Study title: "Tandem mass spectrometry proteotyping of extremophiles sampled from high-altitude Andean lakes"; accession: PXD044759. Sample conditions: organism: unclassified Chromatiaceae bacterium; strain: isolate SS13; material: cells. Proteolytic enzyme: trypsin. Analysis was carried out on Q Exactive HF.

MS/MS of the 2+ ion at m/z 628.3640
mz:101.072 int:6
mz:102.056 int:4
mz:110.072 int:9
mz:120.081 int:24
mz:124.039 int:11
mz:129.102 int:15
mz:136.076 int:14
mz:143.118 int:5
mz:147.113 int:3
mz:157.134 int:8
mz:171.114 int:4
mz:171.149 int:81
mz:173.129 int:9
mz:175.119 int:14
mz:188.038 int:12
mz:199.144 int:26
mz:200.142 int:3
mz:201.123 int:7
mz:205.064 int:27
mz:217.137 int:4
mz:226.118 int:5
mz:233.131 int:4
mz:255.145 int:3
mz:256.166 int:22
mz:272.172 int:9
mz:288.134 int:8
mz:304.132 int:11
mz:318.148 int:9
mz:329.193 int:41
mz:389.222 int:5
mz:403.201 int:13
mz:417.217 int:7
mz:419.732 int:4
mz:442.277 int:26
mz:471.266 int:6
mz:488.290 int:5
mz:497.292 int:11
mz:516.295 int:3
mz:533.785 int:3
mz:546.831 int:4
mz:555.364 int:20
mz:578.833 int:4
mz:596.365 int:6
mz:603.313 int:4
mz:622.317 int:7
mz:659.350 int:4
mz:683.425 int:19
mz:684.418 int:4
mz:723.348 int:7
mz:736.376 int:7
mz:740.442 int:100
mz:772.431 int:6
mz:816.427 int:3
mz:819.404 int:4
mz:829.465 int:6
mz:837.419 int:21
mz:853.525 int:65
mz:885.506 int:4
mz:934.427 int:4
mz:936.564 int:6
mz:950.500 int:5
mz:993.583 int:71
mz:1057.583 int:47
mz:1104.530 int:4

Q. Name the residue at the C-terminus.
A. Residue: arginine (R).

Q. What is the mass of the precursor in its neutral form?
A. 1254.713 Da [(m/z − 1.00728) × 2].

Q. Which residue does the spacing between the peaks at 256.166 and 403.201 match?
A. They sit 147.035 apart, and that matches methionine (M) with oxidation (residue mass 147.035).

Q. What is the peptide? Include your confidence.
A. {"VVGM(+15.99)LGQILGPR": "99%"}

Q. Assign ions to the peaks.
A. [(101.072, "imm Q"), (143.118, "int LG-CO"), (171.114, "int LG"), (171.149, "a_2"), (175.119, "y_1"), (199.144, "b_2"), (205.064, "int GM(+15.99)"), (255.145, "y_2-NH3"), (256.166, "b_3"), (272.172, "y_2"), (304.132, "int VGM(+15.99)"), (318.148, "int GM(+15.99)L"), (329.193, "y_3"), (403.201, "b_4"), (417.217, "int VGM(+15.99)L"), (442.277, "y_4"), (546.831, "y_11-CH4SO++"), (555.364, "y_5"), (578.833, "y_11++"), (596.365, "prec-CH4SO++"), (683.425, "y_6"), (740.442, "y_7"), (853.525, "y_8"), (936.564, "y_9-CH4SO"), (993.583, "y_10-CH4SO"), (1057.583, "y_10")]

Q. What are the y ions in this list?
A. y1, y2, y3, y4, y5, y6, y7, y8, y10 and y11.